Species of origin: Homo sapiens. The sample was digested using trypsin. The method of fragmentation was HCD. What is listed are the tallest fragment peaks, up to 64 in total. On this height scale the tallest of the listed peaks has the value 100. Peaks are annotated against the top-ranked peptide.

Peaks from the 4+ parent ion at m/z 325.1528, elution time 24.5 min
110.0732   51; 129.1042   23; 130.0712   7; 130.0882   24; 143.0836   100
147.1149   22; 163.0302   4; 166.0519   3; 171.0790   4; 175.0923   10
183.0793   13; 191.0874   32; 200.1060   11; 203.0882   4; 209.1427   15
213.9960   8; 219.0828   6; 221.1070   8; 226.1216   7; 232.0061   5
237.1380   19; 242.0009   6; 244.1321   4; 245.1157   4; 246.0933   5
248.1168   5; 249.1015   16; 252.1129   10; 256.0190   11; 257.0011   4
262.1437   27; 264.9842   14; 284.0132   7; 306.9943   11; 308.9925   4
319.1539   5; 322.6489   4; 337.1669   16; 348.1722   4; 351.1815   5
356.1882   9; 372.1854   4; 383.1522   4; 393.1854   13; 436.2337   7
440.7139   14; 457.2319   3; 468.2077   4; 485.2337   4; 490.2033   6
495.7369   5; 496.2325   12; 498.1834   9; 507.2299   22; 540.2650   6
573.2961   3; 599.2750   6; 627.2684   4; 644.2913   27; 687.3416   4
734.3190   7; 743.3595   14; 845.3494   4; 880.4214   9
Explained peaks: 147.11 y1 +K | 262.14 y2 +D | 393.19 y3 +M | 507.23 y4 +N | 644.29 y5 +H | 322.65 y5^2+ | 743.36 y6 +V | 372.19 y6^2+ | 880.42 y7 +H | 440.71 y7^2+ | 540.27 y9^2+ +AQ | 219.08 b2 +SM | 129.10 y1-18 | 130.09 y1-17 | 244.13 y2-18 | 245.12 y2-17 | 490.20 y4-17 | 627.27 y5-17 | 495.74 y8-18^2+ | 496.23 y8-17^2+ | 191.09 a2 | 175.09 MA-28 internal | 200.11 AQ internal | 203.09 MA internal | 209.14 HV-28 internal | 237.14 HV internal | 246.09 NM internal | 252.11 HN internal | 337.17 AQH internal | 351.18 VHN internal | 383.15 HNM internal | 436.23 AQHV internal | 468.21 MAQH internal | 498.18 HNMD internal | 110.07 H immonium
Peptide call: SMAQHVHNMDK
P(correct): 0.99
Calculated monoisotopic mass: 1296.5703 Da; Precursor mass error: +9.0 ppm; Matched intensity: 61%; Backbone bonds with an ion: 8 of 10; Protein match: Dedicator of cytokinesis protein 8 (DOCK8, Q8NF50); Location: 993-1003; Protein's organism: Homo sapiens; Observed mass: 1296.582 Da